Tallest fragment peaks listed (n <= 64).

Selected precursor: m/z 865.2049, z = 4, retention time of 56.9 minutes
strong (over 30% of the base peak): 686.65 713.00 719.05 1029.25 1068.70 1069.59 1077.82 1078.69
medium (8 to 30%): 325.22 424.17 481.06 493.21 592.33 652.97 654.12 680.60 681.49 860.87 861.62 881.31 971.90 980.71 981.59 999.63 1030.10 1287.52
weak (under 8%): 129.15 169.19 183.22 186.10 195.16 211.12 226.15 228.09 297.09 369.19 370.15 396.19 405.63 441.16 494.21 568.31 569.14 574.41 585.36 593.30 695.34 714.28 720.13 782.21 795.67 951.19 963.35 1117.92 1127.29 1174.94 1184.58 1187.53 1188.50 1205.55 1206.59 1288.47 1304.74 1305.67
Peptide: QSGPQSQPAPLNVPPPAAPVLGTVNDEN(deam)RRPPR (unlikely, 35%); or QSGPQSQPAPLNVPPPAAPVLGTVN(deam)DENRRPPR (unlikely, 35%); or QSGPQSQPAPLNVPPPAAPVLGTVNDENR(cit)RPPR (unlikely, 5%)
The doubt is over which residue is modified.
Observed mass: 3456.790 Da
Fragment assignments, taking the likeliest candidate:
369.19  y3
980.71  y18(2+)
654.12  y18(3+)
1029.25  y19(2+)
686.65  y19(3+)
1077.82  y20(2+)
719.05  y20(3+)
1127.29  y21(2+)
370.15  b4
585.36  b6
881.31  b9
1205.55  b12
1304.74  b13
652.97  b13(2+)
1068.70  y20-H2O(2+)
481.06  b5-NH3
695.34  b7-H2O
1187.53  b12-H2O
1287.52  b13-NH3
713.00  b7 or y20-H2O(3+)
971.90  y18-NH3(2+) or y18-H2O(2+)
1288.47  b13-NH3 isotope
1305.67  b13 isotope

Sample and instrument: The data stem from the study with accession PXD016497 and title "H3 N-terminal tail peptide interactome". Sample from Xenopus laevis. The study asks why the histone variant H3.3, and in particular its serine 31, is required for Xenopus gastrulation. Biotinylated H3.3 N-terminal tail peptides (wild type, S31A, phospho-mimic S31D) were used as baits in pull-downs from interphase or mitotic Xenopus egg extracts to identify proteins attracted or repelled by the S31 change. Experimental condition: material: egg extract; extract: biotinylated H3.3 N-terminal tail peptide pull-down, streptavidin beads. Proteins were cut into peptides with trypsin. Spectra were recorded on Orbitrap Fusion using HCD fragmentation. Fragment tolerance: 0.5 m/z.